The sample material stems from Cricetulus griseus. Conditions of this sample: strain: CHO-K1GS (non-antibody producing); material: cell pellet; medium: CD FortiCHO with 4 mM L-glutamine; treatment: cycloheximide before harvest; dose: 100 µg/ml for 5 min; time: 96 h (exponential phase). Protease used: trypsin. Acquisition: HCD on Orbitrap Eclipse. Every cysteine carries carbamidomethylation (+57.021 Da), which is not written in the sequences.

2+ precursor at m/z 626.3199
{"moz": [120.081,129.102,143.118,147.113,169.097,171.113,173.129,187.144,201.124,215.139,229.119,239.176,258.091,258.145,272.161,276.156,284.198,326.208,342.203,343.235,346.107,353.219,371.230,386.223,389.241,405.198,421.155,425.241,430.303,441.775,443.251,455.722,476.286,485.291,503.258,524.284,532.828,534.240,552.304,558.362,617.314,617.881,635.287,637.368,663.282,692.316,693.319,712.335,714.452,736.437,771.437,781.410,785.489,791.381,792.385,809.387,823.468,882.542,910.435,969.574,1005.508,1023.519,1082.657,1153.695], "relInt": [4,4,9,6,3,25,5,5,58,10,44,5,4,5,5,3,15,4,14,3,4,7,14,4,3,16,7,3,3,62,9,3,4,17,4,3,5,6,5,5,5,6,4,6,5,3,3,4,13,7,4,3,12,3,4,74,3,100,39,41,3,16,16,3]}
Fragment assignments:
147.11 y_1
276.16 y_2
389.24 y_3
552.30 y_4
712.34 y_5
809.39 y_6
405.20 y_6 2+
910.44 y_7
455.72 y_7 2+
1023.52 y_8
229.12 b_2
342.20 b_3
443.25 b_4
129.10 y_1-H2O
258.15 y_2-H2O
371.23 y_3-H2O
791.38 y_6-H2O
1005.51 y_8-H2O
503.26 y_8-H2O 2+
425.24 b_4-H2O
201.12 a_2
617.31 precursor-H2O 2+
187.14 int. LT-CO
215.14 int. LT
258.09 int. PC
421.16 int. PCY
534.24 int. PCYI
663.28 int. PCYIE
Candidate: DLLTPCYIEK - confident, 99%
Calculated monoisotopic mass: 1250.6217 Da | Precursor mass error: +2.9 ppm | Intensity explained: 47% | Cleavages seen: 8 of 9 | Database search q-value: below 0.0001